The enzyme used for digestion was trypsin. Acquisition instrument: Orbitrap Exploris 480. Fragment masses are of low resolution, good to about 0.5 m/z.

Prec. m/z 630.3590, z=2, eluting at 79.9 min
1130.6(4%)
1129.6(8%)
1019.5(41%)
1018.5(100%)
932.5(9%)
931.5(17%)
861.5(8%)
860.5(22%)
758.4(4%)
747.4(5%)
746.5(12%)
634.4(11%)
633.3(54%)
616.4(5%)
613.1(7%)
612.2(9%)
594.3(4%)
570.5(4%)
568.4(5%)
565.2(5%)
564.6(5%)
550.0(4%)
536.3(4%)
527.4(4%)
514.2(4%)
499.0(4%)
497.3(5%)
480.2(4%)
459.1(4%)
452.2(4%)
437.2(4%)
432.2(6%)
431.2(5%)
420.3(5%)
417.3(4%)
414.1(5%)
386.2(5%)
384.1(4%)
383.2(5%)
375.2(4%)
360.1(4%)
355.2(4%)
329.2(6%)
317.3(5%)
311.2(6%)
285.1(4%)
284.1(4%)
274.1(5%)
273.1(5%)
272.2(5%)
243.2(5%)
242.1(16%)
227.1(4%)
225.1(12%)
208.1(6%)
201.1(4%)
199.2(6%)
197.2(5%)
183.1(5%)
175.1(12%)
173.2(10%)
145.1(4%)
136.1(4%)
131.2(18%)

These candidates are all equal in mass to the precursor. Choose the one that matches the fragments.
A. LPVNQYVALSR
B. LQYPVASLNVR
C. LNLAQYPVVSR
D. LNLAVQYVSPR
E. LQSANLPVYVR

The answer is E.

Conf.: very high
Peak annotations: 136.1: immonium Y, 175.1: y1+, 225.1: b2-NH3+, 242.1: b2+, 274.1: y2+, 311.2: b3-H2O+, 317.3: y5++, 329.2: b3+, 383.2: b4-NH3+, 420.3: y3-NH3+, 437.2: y3+, 497.3: b5-NH3+, 514.2: b5+, 536.3: y4+, 616.4: y5-NH3+, 633.3: y5+, 634.4: y5+ M+1, 746.5: y6+, 747.4: y6+ M+1, 860.5: y7+, 861.5: y7+ M+1, 931.5: y8+, 932.5: y8+ M+1, 1018.5: y9+, 1019.5: y9+ M+1, 1129.6: y10-NH3+, 1130.6: y10-NH3+ M+1